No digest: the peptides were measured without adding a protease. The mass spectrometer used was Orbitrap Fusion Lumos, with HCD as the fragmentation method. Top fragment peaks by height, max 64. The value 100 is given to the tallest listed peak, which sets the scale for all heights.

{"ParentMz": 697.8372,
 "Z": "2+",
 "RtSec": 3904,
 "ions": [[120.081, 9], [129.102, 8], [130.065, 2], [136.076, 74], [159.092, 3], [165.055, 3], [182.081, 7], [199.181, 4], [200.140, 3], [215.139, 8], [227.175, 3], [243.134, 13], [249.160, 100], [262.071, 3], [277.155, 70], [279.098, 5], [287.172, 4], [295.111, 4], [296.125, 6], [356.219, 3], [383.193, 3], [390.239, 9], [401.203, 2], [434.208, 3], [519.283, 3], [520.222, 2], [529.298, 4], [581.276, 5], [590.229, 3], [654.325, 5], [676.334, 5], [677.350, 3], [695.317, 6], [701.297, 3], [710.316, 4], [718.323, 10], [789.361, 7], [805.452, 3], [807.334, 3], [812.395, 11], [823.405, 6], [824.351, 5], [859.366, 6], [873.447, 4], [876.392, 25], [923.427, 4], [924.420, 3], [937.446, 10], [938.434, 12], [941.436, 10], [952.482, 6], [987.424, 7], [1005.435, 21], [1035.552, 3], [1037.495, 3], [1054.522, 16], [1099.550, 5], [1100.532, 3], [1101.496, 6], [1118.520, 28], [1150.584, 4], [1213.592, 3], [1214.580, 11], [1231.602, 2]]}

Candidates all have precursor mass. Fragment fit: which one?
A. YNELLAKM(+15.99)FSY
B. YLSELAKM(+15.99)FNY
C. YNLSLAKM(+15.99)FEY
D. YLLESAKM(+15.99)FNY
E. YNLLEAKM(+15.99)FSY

D. For the b and y ions, the match counts are 3 for A, 13 for B, 3 for C, 17 for D and 3 for E.

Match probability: 99%
Identified fragments:
120.081,immonium F
136.076,immonium Y
182.081,y1
199.181,int(LL-28)
200.140,int(AK)
215.139,int(LE-28)
227.175,int(LL)
243.134,int(LE)
249.160,a2
277.155,b2
279.098,y2-17
287.172,int(SAK)
295.111,int(M(+15.99)F)
296.125,y2
356.219,int(LLE)
390.239,b3
401.203,int(LESA)
434.208,int(SAKM(+15.99))
519.283,b4
590.229,y4
654.325,y5-64
677.350,b6
701.297,y5-17
718.323,y5
789.361,y6
805.452,b7
812.395,y7-64
859.366,y7-17
876.392,y7
941.436,y8-64
952.482,b8
987.424,y8-18
1005.435,y8
1035.552,b9-64
1054.522,y9-64
1099.550,b9
1101.496,y9-17
1118.520,y9
1213.592,b10
1214.580,y10-17
1231.602,y10